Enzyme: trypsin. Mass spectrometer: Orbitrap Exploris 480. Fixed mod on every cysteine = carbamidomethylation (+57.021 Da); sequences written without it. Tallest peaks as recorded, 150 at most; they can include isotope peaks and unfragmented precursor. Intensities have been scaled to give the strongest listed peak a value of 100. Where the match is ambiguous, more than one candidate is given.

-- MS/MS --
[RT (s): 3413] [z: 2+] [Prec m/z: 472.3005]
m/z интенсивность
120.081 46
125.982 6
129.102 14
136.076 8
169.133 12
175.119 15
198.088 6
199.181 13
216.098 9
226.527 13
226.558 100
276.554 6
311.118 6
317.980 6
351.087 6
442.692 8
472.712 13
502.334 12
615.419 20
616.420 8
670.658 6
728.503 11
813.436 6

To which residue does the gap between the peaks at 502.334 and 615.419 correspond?
Gap 113.085: leucine or isoleucine (L/I), residue mass 113.084.

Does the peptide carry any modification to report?
No.

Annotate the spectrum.
175.12 = y1 +R, 502.33 = y4 +ITL, 615.42 = y5 +L, 728.50 = y6 +I, 216.10 = b2 +NT, 198.09 = b2-H2O, 616.42 = y5+i

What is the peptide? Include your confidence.
NTILITLR
Estimated confidence: very strong, 99%

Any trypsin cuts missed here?
Count: 0.

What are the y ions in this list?
y1, y4, y5 and y6.